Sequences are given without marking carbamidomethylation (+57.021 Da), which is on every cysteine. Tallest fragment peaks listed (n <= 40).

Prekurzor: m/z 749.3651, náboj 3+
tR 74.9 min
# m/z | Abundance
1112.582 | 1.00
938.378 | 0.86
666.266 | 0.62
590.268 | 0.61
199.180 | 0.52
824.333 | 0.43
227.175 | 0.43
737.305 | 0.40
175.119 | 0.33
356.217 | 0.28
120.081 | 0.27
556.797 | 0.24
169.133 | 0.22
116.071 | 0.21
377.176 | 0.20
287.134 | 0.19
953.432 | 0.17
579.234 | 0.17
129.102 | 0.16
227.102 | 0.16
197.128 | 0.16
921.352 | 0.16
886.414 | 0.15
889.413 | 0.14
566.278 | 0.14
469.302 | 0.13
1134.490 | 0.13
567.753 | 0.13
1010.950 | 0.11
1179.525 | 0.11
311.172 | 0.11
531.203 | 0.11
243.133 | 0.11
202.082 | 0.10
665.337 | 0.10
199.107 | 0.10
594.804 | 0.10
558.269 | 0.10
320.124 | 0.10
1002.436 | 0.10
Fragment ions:
  175.12 y1
  377.18 y3
  579.23 y5
  666.27 y6
  737.31 y7
  824.33 y8
  938.38 y9
  1134.49 y11
  567.75 y11++
  227.18 b2
  356.22 b3
  469.30 b4
  1112.58 b10
  556.80 b10++
  921.35 y9-NH3
  199.18 a2
  169.13 int PV-CO
  197.13 int PV
  202.08 int NS
  243.13 int LE
  311.17 int PVN
ID: ILELLKDDGDPVNSASSDSDR - 0.99
PTMs: none
Mass error: +1.1 ppm
Protein match: anthranilate synthase (AXG93_3337s1100, A0A176W3N5)
Protein positions: 109-129
Neutral mass: 2245.073 Da
Order taken from the database: L5-D10, P11-V12, S17-D18, S19-D20

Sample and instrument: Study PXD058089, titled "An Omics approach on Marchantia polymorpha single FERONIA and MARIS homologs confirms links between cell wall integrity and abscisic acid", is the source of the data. The biological material was derived from Marchantia polymorpha. Sample details: run type: fraction series; material: thallus with rhizoids; pooled conditions: Tak-1, Tak-2, Mpfer-1, Mpmri-1; extract: strong cation exchange fractionation; fraction: SCX fraction 6. Enzyme used for proteolysis: trypsin. Instrument: Q Exactive Plus (fragmentation by HCD).